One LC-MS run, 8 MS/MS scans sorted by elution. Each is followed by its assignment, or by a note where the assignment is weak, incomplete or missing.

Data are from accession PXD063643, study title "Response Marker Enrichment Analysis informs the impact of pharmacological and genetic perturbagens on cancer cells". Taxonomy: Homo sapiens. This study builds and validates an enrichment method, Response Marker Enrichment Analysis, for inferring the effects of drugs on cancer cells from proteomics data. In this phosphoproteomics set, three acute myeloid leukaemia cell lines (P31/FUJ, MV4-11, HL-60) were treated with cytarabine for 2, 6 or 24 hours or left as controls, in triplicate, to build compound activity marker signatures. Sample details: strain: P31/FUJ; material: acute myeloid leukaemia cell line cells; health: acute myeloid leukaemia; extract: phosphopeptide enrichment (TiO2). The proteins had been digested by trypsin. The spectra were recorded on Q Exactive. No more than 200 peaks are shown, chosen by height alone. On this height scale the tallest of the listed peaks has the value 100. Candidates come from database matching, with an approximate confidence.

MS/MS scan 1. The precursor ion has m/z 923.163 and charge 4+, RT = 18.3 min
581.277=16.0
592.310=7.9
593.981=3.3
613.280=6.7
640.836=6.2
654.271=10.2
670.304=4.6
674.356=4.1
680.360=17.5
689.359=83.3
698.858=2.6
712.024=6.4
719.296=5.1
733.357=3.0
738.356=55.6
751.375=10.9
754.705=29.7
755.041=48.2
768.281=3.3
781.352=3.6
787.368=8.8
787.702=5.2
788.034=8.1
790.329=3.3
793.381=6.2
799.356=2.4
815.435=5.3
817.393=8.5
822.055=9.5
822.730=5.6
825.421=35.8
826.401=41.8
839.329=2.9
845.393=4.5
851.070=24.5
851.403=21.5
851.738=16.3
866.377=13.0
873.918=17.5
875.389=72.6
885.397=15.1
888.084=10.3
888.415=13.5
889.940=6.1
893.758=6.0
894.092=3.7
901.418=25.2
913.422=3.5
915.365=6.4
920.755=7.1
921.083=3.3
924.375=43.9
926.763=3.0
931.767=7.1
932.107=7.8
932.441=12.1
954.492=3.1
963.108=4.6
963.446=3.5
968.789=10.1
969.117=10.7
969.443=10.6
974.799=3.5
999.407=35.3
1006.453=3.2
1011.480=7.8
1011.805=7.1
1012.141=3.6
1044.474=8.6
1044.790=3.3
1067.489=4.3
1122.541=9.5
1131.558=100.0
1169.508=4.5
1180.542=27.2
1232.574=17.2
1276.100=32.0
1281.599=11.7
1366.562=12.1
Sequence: EVAENQQNQSSDPEEEKGSQPPPAAESQS(ph)SLRR, very low / EVAENQQNQSSDPEEEKGSQPPPAAESQSS(ph)LRR, very low / EVAENQQNQSSDPEEEKGSQPPPAAES(ph)QSSLRR, very low
Organism: Homo sapiens; Measured neutral mass: 3688.623 Da
Ion assignments, taking the likeliest candidate: y11-H3PO4(2+) 592.310, internal-PEEEK 613.280, y12-H3PO4(2+) 640.836, b6-NH3 654.271, internal-PEEEKG 670.304, y13-H3PO4(2+) 689.359, y13(2+) 738.356, b7-H2O 781.352, y21(3+) 787.368, y21(3+) iso1 787.702, y21(3+) iso2 788.034, y14-H2O(2+) 793.381, b7 799.356, y7-H3PO4 815.435, y16-H3PO4(2+) 825.421, y6 826.401, y7 913.422, y19(2+) 1067.489, y21-H3PO4(2+) 1131.558, y21(2+) 1180.542, y23-H3PO4(2+) 1232.574, y24-H3PO4(2+) 1276.100, y11 1281.599

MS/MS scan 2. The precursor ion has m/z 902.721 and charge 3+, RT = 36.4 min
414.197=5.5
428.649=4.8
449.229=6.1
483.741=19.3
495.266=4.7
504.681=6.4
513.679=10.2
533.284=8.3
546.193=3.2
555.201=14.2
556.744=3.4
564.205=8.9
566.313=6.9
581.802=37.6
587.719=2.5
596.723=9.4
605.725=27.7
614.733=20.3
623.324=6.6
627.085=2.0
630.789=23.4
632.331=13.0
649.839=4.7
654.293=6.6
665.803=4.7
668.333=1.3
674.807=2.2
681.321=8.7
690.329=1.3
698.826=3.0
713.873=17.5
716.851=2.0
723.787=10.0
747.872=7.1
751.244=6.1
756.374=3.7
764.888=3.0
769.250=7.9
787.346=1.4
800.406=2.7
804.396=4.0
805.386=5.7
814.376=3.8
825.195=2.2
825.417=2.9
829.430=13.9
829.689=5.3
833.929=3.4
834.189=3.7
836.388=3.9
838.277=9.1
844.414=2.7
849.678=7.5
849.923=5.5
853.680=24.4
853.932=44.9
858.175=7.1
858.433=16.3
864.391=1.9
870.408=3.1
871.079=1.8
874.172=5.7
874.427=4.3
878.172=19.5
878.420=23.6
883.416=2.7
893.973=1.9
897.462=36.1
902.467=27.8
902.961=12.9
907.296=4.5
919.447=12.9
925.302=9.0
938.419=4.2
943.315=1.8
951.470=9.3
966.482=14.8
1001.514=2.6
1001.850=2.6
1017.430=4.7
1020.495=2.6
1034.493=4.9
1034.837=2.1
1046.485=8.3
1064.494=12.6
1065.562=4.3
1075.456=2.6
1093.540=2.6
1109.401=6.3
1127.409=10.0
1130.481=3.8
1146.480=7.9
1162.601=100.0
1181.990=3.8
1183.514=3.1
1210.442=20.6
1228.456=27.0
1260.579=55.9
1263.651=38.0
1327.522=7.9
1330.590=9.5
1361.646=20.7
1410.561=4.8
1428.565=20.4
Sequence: HS(ph)SETFSSTTTVTPVS(ph)PSFAHNPK, low / HSS(ph)ETFSSTTTVTPVS(ph)PSFAHNPK, very low / HSSET(ph)FSSTTTVTPVS(ph)PSFAHNPK, very low
Organism: Homo sapiens; Measured neutral mass: 2705.141 Da
Ion assignments, taking the likeliest candidate: b7(2+) 428.649, y8(2+) 449.229, y9-H3PO4(2+) 483.741, y4 495.266, b9-H2O(2+) 513.679, y10-H3PO4(2+) 533.284, b10-H2O(2+) 564.205, y5 566.313, y11-H3PO4(2+) 581.802, b11-H2O(2+) 614.733, y11(2+) 630.789, y12-H3PO4(2+) 632.331, b13-H3PO4(2+) 674.807, y12(2+) 681.321, b13(2+) 723.787, b6-H2O 751.244, b6 769.250, y7 800.406, b7-H2O 838.277, y8 897.462, b8-H2O 925.302, b8 943.315, y9-H3PO4 966.482, y19-NH3(2+) 1034.493, y10-H3PO4 1065.562, b10-H2O 1127.409, y10-NH3 1146.480, y11-H3PO4 1162.601, b11-H2O 1228.456, y11 1260.579, y12-H3PO4 1263.651, b12-H2O 1327.522, y12 1361.646, b13-H2O 1428.565

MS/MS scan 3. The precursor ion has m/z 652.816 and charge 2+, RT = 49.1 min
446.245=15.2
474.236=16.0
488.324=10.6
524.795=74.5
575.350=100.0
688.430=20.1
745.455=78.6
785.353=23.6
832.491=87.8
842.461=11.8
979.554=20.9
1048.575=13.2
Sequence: ASS(ph)FSGISVLTR, fairly high / AS(ph)SFSGISVLTR, very low
Bonds covered: 6 of 11; Organism: Homo sapiens; Measured neutral mass: 1303.617 Da
Ion assignments, taking the likeliest candidate: y4 488.324, y10-H3PO4(2+) 524.795, y5 575.350, y6 688.430, y7 745.455, y8 832.491, y9 979.554, y10-H3PO4 1048.575

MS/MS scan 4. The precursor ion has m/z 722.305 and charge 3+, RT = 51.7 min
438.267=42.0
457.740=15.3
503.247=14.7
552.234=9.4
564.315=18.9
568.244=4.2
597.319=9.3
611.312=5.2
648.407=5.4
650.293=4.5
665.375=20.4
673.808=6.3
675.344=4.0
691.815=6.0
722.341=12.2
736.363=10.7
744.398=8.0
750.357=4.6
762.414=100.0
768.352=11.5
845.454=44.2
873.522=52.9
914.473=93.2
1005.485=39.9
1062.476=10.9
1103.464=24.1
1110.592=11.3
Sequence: TVDSQGPT(ph)PVC(cam)T(ph)PTFLER, medium / TVDS(ph)QGPTPVC(cam)T(ph)PTFLER, very low / T(ph)VDSQGPTPVC(cam)T(ph)PTFLER, very low
Organism: Homo sapiens; Measured neutral mass: 2163.893 Da
Ion assignments, taking the likeliest candidate: y8-H3PO4(2+) 503.247, y8(2+) 552.234, y4 564.315, y10(2+) 650.293, y11-H3PO4(2+) 691.815, y6-H2O 744.398, y6 762.414, b8-H3PO4 768.352, y7-H3PO4 845.454, y8-H3PO4 1005.485, y8 1103.464

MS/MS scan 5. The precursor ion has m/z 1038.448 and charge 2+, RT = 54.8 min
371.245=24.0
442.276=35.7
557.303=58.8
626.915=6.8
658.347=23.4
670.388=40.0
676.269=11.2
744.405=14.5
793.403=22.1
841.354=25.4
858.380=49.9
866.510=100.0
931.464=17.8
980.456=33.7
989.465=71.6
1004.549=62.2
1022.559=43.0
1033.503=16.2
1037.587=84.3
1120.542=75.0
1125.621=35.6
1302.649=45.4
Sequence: AGMSSNQS(ph)ISS(ph)PVLDAVPR, fairly high
Bonds covered: 8 of 18; Organism: Homo sapiens; Measured neutral mass: 2074.881 Da
Ion assignments: y3 371.245, y4 442.276, y5 557.303, y6 670.388, b7 676.269, b9-H3PO4 858.380, y8 866.510, precursor-H3PO4(2+) 989.465, y10-H3PO4 1022.559, y9 1033.503, y10 1120.542, y12-H3PO4 1302.649

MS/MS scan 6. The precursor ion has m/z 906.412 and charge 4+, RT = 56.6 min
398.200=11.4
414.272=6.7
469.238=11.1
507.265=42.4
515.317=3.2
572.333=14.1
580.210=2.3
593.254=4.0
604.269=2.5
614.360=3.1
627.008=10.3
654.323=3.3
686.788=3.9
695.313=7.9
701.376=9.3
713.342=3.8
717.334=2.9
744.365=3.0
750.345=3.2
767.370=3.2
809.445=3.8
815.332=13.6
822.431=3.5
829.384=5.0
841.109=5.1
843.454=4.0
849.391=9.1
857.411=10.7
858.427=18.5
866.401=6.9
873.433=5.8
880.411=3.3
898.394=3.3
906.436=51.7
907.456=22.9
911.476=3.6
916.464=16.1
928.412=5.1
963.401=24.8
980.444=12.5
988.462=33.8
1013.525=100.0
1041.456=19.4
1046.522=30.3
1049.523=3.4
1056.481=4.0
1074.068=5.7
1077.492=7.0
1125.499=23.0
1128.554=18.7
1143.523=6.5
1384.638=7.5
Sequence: EVDPSTGELQSLQM(ox)PESEGPSS(ph)LDPSQEGPTGLK, very low / EVDPSTGELQSLQM(ox)PES(ph)EGPSSLDPSQEGPTGLK, very low / EVDPSTGELQSLQM(ox)PESEGPS(ph)SLDPSQEGPTGLK, very low
Organism: Homo sapiens; Measured neutral mass: 3621.619 Da
Ion assignments, taking the likeliest candidate: y10(2+) 507.265, y5 515.317, y6 572.333, y7 701.376, b8 815.332, y9 916.464, b9 928.412, y10 1013.525, b10 1056.481, b11-H2O 1125.499, y11 1128.554, b11 1143.523, b13 1384.638

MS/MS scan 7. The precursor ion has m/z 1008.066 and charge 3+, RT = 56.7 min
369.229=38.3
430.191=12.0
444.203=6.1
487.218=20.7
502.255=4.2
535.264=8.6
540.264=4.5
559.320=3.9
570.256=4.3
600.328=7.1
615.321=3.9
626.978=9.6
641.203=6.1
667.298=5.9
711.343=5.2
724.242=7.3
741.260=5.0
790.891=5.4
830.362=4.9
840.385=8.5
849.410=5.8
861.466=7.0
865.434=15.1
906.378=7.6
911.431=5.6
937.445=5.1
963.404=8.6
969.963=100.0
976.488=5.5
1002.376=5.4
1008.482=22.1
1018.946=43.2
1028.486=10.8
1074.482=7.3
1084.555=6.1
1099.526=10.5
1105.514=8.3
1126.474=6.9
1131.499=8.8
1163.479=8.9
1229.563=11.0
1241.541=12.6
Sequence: ES(ph)EDSETQPFDTHLEAYGPC(cam)LS(ph)PPR, medium / ESEDS(ph)ETQPFDTHLEAYGPC(cam)LS(ph)PPR, very low
Organism: Homo sapiens; Measured neutral mass: 3021.176 Da
Ion assignments, taking the likeliest candidate: y3 369.229, internal-PFDTHL 711.343, y14-H2O(2+) 830.362, y8-H3PO4 865.434, y7 906.378, y8 963.404, y17-H3PO4(2+) 969.963, precursor-NH3(3+) 1002.376, y17(2+) 1018.946, y9-H3PO4 1028.486, y18-NH3(2+) 1074.482, y10-H3PO4 1099.526, y9 1126.474, y21(2+) 1241.541

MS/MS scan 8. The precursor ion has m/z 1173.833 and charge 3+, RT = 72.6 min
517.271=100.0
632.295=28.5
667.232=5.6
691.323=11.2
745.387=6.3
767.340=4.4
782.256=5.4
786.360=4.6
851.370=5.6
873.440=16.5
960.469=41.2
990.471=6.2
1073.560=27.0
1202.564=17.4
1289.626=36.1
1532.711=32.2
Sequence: S(ph)PSSDLDTDAEGDDFELLDQSELSQLDPASSR, low / SPSS(ph)DLDTDAEGDDFELLDQSELSQLDPASSR, very low / SPS(ph)SDLDTDAEGDDFELLDQSELSQLDPASSR, very low
Organism: Homo sapiens; Measured neutral mass: 3518.477 Da
Ion assignments, taking the likeliest candidate: y5 517.271, y6 632.295, b6 667.232, y7 745.387, b7 782.256, y8 873.440, y9 960.469, y10 1073.560, y12 1289.626, y14 1532.711